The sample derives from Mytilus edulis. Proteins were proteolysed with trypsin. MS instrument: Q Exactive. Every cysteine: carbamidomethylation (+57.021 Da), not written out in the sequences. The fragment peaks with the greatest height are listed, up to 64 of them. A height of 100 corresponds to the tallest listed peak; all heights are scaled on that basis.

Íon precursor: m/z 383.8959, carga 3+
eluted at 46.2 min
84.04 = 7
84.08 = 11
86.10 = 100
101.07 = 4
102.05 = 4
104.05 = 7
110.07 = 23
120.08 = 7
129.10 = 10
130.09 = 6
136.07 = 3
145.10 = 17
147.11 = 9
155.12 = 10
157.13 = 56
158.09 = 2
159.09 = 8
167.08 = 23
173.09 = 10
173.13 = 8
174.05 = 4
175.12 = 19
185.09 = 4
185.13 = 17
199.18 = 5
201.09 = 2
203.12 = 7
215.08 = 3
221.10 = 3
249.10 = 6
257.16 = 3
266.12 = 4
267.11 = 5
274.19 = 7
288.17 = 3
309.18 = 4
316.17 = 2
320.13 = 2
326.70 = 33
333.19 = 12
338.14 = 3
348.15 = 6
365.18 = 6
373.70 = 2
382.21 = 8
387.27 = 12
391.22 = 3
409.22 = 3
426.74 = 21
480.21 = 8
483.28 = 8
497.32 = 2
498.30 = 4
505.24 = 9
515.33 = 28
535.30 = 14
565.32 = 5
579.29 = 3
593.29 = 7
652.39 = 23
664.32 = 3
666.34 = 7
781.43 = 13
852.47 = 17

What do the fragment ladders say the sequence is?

The precursor ion at m/z 383.8959 carries charge 3+, so its neutral mass is 1148.666 Da.

y ladder, read from the C-terminal end, beginning with water plus a proton (19.018):
y1 175.12: +156.10 = R
y2 274.19: +99.07 = V
y3 387.27: +113.08 = L/I
y4 515.33: +128.06 = Q
y5 652.39: +137.06 = H
y6 781.43: +129.04 = E
y7 852.47: +71.04 = A
Gap between the last y ion and the whole peptide (MH+): 297.20 = a stretch of undetermined residues

Result: {297.20}AEHQLVR, incomplete where a mass is shown. L = Leu or Ile.

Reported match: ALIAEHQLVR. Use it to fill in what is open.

Gap 297.20 -> ALI (297.205)
Peptide mass: 1148.667 Da (calculated).

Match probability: 0.99
Marked peaks: {"84.04": "Imm-E-H2O", "86.10": "Imm-L/I", "101.07": "Imm-Q", "102.05": "Imm-E", "110.07": "Imm-H", "157.13": "a2", "158.09": "y1-NH3", "173.09": "int AE-CO", "175.12": "y1", "185.13": "b2", "201.09": "int AE", "249.10": "int EH-H2O", "257.16": "y2-NH3", "266.12": "int HQ", "267.11": "int EH", "274.19": "y2", "320.13": "int AEH-H2O", "326.70": "y5++", "338.14": "int AEH", "387.27": "y3", "391.22": "y6++", "426.74": "y7++", "483.28": "y8++", "497.32": "y4-H2O", "498.30": "y4-NH3", "515.33": "y4", "652.39": "y5", "781.43": "y6", "852.47": "y7"}